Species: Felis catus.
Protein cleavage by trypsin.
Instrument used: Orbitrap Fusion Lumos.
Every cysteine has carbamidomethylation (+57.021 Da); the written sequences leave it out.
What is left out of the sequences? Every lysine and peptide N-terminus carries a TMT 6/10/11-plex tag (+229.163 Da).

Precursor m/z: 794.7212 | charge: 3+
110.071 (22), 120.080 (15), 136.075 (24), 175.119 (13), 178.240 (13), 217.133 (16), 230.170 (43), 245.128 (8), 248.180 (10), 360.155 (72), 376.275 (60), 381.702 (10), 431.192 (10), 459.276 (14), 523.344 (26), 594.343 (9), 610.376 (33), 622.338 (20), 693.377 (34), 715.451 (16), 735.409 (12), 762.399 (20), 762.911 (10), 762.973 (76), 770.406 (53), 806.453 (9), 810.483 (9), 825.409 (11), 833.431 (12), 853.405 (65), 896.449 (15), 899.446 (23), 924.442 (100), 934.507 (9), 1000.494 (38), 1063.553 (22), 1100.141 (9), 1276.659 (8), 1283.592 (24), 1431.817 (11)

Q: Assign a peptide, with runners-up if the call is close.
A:
1. TQYACAPFDVTECSFK (confidence 0.99)

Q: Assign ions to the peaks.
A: 376.28: y1; 523.34: y2; 610.38: y3; 770.41: y4; 899.45: y5; 1000.49: y6; 459.28: b2; 622.34: b3; 693.38: b4; 853.41: b5; 924.44: b6; 1283.59: b9; 594.34: a3; 825.41: a5; 896.45: a6; 217.13: internal PF-CO; 245.13: internal PF; 360.16: internal PFD; 431.19: internal APFD; 120.08: immonium F; 136.08: immonium Y; 230.17: tag ion

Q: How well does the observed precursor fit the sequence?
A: m/z (calc) = 794.7219; error = -0.8 ppm.

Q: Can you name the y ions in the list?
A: y1, y2, y3, y4, y5 and y6.